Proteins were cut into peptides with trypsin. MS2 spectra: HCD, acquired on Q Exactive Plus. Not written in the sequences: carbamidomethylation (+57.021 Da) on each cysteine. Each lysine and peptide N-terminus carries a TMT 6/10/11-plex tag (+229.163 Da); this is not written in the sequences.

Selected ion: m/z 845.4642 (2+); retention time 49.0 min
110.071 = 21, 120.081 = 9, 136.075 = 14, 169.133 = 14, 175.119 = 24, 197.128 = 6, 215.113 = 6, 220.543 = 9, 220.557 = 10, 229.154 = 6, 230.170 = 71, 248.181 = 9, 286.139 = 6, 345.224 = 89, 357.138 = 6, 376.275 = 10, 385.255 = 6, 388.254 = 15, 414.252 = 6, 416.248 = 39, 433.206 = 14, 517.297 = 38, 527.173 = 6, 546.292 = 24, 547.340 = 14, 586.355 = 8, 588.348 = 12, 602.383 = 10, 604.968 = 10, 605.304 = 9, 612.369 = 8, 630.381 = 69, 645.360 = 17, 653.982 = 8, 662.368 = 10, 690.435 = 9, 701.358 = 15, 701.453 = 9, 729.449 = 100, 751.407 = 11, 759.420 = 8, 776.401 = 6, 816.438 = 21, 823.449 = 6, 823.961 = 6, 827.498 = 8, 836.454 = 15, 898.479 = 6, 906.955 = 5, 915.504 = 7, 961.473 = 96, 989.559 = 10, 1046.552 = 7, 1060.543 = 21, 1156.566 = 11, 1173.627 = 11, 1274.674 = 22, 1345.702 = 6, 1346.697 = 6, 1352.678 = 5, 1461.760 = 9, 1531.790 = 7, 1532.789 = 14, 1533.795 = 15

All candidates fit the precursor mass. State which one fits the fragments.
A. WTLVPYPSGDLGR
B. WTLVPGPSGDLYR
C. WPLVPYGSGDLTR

Answer: A

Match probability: 99%
Explained peaks: {"Imm-Y": 136.075, "internal VP-CO": 169.133, "y1+": 175.119, "internal VP": 197.128, "y2-NH3+": 215.113, "whole tag": 230.170, "internal GDL": 286.139, "y3+": 345.224, "internal PSGD": 357.138, "a1+": 388.254, "b1+": 416.248, "b2+": 517.297, "a3+": 602.383, "b3-H2O+": 612.369, "b3+": 630.381, "y7+": 701.358, "a4+": 701.453, "b4+": 729.449, "prec-H2O++": 836.454, "y9+": 961.473, "b6+": 989.559, "y10+": 1060.543, "y11+": 1173.627, "y12+": 1274.674, "b10+": 1345.702, "b10+ M+1": 1346.697}
Looks chimeric with: LVFTHPFEAGHTM(ox)DMAPVEEFYVVSQR [z=4] - y5+ 588.348, b4+ 690.435, y6+ 751.407, b5+ 827.498, y7+ 898.479, y9+ 1156.566, y11+ 1352.678